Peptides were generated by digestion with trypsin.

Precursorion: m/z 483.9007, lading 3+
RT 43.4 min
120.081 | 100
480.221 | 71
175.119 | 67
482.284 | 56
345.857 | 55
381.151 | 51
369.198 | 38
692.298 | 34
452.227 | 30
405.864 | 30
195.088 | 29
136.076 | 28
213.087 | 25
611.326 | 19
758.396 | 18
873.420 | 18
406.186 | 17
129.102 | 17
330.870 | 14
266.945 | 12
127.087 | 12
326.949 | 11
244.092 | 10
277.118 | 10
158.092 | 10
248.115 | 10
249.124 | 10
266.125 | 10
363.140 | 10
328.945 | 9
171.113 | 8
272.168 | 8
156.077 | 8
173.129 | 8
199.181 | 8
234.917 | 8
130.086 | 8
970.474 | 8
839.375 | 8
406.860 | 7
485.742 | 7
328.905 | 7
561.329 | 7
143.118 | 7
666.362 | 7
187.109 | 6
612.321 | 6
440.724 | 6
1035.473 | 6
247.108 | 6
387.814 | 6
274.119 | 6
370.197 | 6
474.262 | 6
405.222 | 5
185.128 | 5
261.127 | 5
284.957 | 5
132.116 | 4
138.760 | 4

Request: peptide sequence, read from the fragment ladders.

The precursor's neutral mass is 1448.680 Da, given m/z 483.9007 and charge 3+.

Here is the y series, read from the C-terminus and starting from water plus a proton (19.018):
y1 175.119: +156.101 = R
y3 369.198: +194.079 = tentatively G + H, order unknown
y4 482.284: +113.086 = L/I
y5 611.326: +129.042 = E
y6 758.396: +147.070 = F
y7 873.420: +115.024 = D
y8 970.474: +97.054 = P
MH+ minus the last y ion: 479.21 = unidentified residues

Start at 1.007 (a proton) and follow the b series from the N-terminus:
b2 195.088: +194.081 = tentatively G + H, order unknown
b3 266.125: +71.037 = A
b4 381.151: +115.026 = D
b5 480.221: +99.070 = V
b7 692.298: +212.077 = tentatively D + P, order unknown
b8 839.375: +147.077 = F

The steps fix {194.081}ADVPDFEL{194.079}R, where a mass stands for residues that they leave open. Any L could be I.

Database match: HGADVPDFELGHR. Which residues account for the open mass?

Gap 194.081 -> HG (194.080)
Gap 194.079 -> GH (194.080)
Total: 1448.680 Da calculated, 1448.680 Da from the precursor.

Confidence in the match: 0.99
Peak assignments: immonium F (120.081), b5 (480.221), y1 (175.119), y4 (482.284), b4 (381.151), y3 (369.198), b7 (692.298), a5 (452.227), b2 (195.088), internal-PD (213.087), y5 (611.326), y6 (758.396), y7 (873.420), internal-GAD (244.092), internal-FE (277.118), y1-NH3 (158.092), b3-H2O (248.115), internal-FE-CO (249.124), b3 (266.125), b4-H2O (363.140), internal-LG (171.113), y8 (970.474), b8 (839.375), y8(2+) (485.742), internal-LG-CO (143.118)